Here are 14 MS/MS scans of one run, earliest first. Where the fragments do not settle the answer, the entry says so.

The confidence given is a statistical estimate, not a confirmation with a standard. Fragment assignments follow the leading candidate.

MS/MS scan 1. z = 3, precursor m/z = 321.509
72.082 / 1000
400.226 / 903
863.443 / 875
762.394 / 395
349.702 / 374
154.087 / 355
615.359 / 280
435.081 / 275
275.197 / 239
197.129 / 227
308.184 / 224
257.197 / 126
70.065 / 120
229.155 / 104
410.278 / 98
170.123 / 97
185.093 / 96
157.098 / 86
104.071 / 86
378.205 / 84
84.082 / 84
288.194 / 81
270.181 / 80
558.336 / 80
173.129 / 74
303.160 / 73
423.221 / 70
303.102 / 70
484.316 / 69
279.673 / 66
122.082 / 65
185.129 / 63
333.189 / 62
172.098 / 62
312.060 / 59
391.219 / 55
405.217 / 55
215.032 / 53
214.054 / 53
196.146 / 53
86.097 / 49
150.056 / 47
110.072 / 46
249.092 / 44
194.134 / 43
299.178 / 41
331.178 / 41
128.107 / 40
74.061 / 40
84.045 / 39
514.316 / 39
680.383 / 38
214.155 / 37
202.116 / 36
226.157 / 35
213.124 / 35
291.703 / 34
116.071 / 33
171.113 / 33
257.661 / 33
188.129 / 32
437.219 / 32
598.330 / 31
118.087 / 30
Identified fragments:
- y(3) +GRT, 333.189
- y(5) +PK, 558.336
- y(5)++, 279.673
- y(6) +G, 615.359
- y(6)++, 308.184
- y(7) +M[Oxidation], 762.394
- y(8) +T, 863.443
- y(6)-NH3, 598.330
- y(6)-H2O++, 299.178
- y(8)-H2O++, 423.221
- a(2), 173.129
- PK internal, 226.157
- TM[Oxidation] internal, 249.092
- imm. P, 70.065
- imm. V, 72.082
- imm. T, 74.061
- imm. K-NH3, 84.082
Assignment: VTM[Oxidation]GPKGRT
Probability: 90%

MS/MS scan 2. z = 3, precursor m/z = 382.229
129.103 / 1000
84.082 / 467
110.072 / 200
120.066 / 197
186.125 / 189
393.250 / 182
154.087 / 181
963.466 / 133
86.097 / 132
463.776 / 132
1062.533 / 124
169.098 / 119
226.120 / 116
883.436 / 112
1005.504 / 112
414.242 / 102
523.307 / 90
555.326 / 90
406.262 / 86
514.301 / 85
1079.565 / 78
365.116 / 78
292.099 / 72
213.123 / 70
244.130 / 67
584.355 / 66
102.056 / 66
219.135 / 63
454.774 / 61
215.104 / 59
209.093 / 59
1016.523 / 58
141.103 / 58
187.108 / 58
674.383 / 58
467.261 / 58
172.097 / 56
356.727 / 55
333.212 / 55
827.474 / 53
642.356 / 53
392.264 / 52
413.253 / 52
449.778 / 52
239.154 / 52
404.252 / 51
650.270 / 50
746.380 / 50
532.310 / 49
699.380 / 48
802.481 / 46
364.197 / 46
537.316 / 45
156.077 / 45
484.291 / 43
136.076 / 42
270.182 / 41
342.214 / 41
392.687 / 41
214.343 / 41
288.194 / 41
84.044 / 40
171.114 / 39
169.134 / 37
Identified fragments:
- y(1) +T, 120.066
- y(2) +V, 219.135
- y(4) +GK, 404.252
- y(6) +GA, 532.310
- y(8) +AA, 674.383
- y(9) +K, 802.481
- y(11)++ +DK, 523.307
- b(2) +VD, 215.104
- b(10)++, 463.776
- y(1)-H2O, 102.056
- y(6)-H2O, 514.301
- b(10)-H2O++, 454.774
- a(2), 187.108
- imm. K-NH3, 84.082
Assignment: VDKKAAGAGKVT
Probability: 99%

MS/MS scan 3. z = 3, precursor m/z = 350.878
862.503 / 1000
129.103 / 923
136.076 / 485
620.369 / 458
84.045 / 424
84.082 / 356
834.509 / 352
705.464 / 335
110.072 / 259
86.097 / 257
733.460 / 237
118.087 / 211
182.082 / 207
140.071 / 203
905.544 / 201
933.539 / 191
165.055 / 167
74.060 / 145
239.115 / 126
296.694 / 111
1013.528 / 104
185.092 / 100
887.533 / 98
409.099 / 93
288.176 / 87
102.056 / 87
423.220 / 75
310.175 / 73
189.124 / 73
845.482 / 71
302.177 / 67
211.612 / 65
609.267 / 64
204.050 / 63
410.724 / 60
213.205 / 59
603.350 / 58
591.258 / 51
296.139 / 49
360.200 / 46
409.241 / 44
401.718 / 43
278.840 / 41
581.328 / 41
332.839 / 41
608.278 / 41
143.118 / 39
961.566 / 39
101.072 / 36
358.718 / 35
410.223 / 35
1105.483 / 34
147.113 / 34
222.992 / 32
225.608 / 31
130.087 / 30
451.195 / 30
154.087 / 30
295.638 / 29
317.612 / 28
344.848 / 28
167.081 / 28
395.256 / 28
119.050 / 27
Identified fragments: -
Assignment: unknown

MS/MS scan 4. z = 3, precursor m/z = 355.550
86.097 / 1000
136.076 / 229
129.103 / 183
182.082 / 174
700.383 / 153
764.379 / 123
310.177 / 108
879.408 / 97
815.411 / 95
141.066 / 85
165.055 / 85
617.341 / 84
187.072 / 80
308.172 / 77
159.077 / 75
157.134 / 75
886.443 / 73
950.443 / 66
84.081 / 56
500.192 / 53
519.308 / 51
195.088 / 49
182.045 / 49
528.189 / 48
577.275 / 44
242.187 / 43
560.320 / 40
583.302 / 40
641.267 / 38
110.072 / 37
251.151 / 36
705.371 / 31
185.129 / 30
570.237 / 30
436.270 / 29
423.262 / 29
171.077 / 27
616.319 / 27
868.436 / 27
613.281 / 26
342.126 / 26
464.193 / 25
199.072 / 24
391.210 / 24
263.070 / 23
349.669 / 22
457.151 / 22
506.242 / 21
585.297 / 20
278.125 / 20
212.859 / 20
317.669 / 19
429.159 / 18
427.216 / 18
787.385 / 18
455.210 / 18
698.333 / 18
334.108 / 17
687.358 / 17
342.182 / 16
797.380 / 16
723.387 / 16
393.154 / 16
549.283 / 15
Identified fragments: -
Assignment: not identified

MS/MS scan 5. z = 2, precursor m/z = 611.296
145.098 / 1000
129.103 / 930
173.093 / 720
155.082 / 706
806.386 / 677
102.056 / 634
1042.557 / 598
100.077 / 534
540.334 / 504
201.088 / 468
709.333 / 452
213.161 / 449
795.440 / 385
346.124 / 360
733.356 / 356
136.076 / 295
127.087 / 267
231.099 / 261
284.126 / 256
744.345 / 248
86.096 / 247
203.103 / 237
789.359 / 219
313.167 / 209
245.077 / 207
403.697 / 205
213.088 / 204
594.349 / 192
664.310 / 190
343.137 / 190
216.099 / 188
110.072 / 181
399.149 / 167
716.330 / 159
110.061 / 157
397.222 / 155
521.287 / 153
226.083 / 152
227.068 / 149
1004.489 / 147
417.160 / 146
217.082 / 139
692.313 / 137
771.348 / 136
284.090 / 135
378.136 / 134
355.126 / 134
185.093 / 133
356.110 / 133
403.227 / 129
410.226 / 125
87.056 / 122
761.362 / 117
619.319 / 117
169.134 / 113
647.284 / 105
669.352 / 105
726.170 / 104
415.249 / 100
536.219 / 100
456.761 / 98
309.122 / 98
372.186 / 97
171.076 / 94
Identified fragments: -
Assignment: not identified

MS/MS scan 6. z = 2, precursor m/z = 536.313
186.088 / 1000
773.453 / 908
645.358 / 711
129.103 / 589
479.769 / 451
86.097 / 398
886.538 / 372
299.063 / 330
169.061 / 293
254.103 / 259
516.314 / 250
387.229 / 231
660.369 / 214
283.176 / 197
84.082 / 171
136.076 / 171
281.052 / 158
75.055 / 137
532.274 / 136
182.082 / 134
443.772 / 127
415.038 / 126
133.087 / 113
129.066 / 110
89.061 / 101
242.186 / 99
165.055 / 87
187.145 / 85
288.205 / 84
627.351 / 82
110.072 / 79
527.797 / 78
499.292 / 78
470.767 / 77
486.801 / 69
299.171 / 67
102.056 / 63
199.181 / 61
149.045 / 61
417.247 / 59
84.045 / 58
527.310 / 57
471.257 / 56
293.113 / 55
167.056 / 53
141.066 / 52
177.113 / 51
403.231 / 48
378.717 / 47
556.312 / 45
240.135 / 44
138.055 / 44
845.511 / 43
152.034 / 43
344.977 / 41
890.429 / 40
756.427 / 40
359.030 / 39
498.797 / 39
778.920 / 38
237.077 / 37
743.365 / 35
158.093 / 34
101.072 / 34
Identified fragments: -
Assignment: unassigned

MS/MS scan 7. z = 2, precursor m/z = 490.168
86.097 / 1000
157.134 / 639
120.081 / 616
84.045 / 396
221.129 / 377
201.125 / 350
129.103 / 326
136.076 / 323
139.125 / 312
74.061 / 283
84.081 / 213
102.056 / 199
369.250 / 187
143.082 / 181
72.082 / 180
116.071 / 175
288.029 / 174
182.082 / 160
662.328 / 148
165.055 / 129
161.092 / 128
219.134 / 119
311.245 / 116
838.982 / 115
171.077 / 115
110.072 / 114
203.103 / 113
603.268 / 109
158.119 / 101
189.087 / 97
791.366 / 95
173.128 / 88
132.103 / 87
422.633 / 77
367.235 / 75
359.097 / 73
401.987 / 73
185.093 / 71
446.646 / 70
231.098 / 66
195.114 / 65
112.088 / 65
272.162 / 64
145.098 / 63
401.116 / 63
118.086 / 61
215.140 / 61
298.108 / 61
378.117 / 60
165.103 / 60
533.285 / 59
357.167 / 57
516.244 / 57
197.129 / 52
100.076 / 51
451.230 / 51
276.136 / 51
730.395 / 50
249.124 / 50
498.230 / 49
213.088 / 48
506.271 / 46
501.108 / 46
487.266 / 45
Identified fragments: -
Assignment: no confident match

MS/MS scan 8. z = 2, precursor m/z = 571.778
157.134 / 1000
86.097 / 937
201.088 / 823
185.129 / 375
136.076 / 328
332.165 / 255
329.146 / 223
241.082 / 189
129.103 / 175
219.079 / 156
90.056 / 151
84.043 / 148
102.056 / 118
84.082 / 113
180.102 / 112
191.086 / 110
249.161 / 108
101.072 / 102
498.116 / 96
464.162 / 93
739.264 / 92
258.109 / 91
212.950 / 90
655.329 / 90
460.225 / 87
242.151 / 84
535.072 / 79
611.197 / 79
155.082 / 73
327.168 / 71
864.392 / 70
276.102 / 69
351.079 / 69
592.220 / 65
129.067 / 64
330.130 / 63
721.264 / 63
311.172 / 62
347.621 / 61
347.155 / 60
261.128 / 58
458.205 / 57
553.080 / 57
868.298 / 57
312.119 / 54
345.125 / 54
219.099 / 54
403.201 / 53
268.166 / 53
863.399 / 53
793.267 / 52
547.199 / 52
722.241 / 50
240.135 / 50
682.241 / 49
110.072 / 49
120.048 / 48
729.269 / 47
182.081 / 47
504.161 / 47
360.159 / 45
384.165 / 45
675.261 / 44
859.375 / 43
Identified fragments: -
Assignment: unknown

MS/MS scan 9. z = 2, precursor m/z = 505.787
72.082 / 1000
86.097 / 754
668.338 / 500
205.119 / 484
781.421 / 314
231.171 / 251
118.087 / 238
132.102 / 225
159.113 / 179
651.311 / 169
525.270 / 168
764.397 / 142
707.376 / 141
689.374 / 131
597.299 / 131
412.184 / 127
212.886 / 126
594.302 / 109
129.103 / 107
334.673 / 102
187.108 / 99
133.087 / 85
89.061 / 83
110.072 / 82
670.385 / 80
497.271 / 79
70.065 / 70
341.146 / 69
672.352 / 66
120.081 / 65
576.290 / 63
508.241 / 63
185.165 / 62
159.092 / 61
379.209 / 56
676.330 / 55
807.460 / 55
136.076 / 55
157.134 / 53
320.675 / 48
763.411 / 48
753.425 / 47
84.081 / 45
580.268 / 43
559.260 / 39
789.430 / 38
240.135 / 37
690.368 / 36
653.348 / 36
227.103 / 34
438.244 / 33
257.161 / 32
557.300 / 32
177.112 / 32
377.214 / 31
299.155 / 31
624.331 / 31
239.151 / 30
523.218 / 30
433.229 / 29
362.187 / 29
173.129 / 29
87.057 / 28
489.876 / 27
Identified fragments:
- y(1) +V, 118.087
- y(2) +S, 205.119
- b(3) +QLH, 379.209
- b(6) +AGS, 594.302
- y(2)-H2O, 187.108
- b(3)-NH3, 362.187
- b(6)-H2O, 576.290
- b(7)-H2O, 689.374
- b(8)-NH3, 789.430
- b(9)-H2O++, 438.244
- p-NH3++, 497.271
- imm. V, 72.082
- imm. L/I, 86.097
- imm. H, 110.072
Assignment: QLHAGSLVSV
Probability: 95%

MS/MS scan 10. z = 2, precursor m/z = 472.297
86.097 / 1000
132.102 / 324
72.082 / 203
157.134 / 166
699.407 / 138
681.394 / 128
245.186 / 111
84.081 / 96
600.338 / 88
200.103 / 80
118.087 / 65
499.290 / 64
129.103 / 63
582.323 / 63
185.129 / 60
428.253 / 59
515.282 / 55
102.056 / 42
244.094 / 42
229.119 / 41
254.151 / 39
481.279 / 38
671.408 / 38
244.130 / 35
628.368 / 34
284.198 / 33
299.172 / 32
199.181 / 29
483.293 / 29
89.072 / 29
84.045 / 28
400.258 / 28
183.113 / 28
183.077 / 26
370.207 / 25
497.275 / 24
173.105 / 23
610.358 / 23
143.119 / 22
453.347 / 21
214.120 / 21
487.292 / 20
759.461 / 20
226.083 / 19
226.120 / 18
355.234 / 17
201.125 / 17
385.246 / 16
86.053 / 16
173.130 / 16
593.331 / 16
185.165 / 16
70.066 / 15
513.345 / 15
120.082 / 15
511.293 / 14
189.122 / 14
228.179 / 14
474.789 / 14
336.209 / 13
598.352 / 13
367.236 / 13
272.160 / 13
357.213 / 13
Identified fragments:
- y(1) +L, 132.102
- y(2) +L, 245.186
- y(7), 759.461
- b(2) +AL, 185.129
- b(4) +DK, 428.253
- b(5) +A, 499.290
- b(6) +T, 600.338
- b(7) +V, 699.407
- b(5)-H2O, 481.279
- b(6)-H2O, 582.323
- b(7)-H2O, 681.394
- a(2), 157.134
- a(3), 272.160
- a(4), 400.258
- a(7), 671.408
- TV-CO internal, 173.130
- TV-H2O internal, 183.113
- TV internal, 201.125
- LD internal, 229.119
- DK internal, 244.130
- LDK internal, 357.213
- ATVL internal, 385.246
- imm. V, 72.082
- imm. K-NH3, 84.081
- imm. L/I, 86.097
Assignment: ALDKATVLL
Probability: 95%

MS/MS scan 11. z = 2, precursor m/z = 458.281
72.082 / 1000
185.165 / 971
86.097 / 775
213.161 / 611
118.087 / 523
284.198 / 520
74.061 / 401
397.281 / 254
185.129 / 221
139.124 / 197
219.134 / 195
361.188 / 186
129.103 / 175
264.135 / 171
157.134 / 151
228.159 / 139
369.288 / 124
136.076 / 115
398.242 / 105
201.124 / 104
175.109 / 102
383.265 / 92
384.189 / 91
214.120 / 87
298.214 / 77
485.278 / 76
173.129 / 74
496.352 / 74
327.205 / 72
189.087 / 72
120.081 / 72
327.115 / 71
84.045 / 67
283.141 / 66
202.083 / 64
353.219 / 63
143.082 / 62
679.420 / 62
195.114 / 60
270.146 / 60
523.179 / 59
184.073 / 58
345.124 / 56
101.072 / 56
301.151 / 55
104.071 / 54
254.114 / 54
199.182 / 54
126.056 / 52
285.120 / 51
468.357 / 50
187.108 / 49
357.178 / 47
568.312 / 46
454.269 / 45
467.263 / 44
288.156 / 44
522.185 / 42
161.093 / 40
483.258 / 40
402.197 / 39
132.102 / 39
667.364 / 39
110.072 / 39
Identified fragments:
- y(1) +V, 118.087
- y(2) +T, 219.134
- b(2) +VL, 213.161
- b(3) +A, 284.198
- b(4) +L, 397.281
- b(5) +V, 496.352
- y(2)-H2O, 201.124
- y(3)-H2O, 288.156
- y(4)-H2O, 402.197
- b(7)-H2O, 679.420
- a(2), 185.165
- a(4), 369.288
- a(5), 468.357
- LA-CO internal, 157.134
- ST-CO internal, 161.093
- NS-H2O internal, 184.073
- LA internal, 185.129
- ST internal, 189.087
- NS internal, 202.083
- VN internal, 214.120
- VNS-H2O internal, 283.141
- LAL internal, 298.214
- VNS internal, 301.151
- LVN internal, 327.205
- ALVN internal, 398.242
- imm. V, 72.082
- imm. T, 74.061
- imm. L/I, 86.097
Assignment: VLALVNSTV
Probability: 95%

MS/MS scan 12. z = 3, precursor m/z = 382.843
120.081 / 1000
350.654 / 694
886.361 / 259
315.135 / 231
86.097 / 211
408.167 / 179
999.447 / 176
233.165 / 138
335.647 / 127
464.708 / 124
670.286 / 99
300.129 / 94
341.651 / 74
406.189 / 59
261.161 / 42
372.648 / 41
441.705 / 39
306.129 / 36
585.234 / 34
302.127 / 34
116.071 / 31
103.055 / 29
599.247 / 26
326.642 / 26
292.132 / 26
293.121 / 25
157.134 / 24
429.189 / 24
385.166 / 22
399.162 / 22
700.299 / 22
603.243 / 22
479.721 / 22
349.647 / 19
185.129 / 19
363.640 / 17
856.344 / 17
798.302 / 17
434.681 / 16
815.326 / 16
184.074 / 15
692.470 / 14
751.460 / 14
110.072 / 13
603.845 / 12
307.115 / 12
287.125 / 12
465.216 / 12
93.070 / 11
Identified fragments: -
Assignment: no confident match

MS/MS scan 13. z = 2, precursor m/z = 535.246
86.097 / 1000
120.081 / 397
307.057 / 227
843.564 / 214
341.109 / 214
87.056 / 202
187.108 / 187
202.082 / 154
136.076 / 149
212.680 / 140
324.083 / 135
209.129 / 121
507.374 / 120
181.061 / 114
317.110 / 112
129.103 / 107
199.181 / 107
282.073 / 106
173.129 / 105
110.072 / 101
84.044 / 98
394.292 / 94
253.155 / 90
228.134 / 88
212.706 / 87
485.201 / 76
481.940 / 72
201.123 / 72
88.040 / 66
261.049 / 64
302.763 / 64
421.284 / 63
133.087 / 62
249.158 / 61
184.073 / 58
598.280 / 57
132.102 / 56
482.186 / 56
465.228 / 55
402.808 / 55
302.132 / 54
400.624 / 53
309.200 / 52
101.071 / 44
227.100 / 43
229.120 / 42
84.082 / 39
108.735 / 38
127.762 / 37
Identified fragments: -
Assignment: not identified

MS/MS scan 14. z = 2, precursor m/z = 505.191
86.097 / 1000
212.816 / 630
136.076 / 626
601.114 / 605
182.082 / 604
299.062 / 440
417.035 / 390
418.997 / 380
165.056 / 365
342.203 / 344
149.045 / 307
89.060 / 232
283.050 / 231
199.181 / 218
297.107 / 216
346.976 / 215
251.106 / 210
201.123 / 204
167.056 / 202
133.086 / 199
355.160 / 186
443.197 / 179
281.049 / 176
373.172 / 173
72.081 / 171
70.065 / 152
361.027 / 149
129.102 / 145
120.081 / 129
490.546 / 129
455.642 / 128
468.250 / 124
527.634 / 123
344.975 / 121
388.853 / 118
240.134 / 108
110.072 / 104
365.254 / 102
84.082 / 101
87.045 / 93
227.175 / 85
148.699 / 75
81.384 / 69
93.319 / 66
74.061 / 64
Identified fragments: -
Assignment: unassigned

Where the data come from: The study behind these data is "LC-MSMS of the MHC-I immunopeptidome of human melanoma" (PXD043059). Sample from Homo sapiens. Sample details: extract: MHC class I immunoprecipitated peptides. No protease step here; the peptides were measured undigested. Data were collected on orbitrap.